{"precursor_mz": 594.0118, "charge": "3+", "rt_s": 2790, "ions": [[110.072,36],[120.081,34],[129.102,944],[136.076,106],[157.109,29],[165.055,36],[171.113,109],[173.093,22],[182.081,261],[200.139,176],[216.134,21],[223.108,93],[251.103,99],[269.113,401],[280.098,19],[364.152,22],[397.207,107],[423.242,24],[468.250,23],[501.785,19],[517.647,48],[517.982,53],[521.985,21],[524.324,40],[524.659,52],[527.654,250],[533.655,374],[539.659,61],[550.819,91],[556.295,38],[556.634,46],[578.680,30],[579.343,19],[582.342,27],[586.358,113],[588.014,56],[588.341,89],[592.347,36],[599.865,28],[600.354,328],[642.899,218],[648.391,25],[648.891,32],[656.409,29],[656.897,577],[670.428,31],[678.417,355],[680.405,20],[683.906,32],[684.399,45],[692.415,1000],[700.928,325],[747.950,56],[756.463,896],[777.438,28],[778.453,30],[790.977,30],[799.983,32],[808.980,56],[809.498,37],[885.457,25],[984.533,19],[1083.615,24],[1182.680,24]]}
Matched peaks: 182.081 is y1 +Y, 269.113 is y2 +S, 397.207 is y3 +K, 468.250 is y4 +A, 680.405 is y6 +VL, 423.242 is b6++, 550.819 is b9++ +GVV, 600.354 is b10++ +V, 656.897 is b11++ +L, 692.415 is b12++ +A, 756.463 is b13++ +K, 799.983 is b14++ +S, 251.103 is y2-H2O, 984.533 is b8-NH3, 1083.615 is b9-NH3, 1182.680 is b10-NH3, 683.906 is b12-NH3++, 747.950 is b13-NH3++, 790.977 is b14-H2O++, 588.014 is p-H2O+++, 588.341 is p-NH3+++, 200.139 is internal-AK, 216.134 is internal-KS, 136.076 is immonium Y
Candidates:
- RYQLQRGVVVLAKSY (very high)
Share of listed intensity explained: 54%
Cleavages seen: 7 of 14

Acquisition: The study covers Escherichia coli and Homo sapiens. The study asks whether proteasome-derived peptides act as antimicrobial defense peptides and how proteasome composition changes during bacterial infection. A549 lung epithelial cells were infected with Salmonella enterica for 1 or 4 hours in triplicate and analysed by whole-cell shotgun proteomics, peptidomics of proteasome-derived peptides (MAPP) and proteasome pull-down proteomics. No protease was used to prepare these peptides. Instrument: Orbitrap Exploris 480; fragmentation: HCD.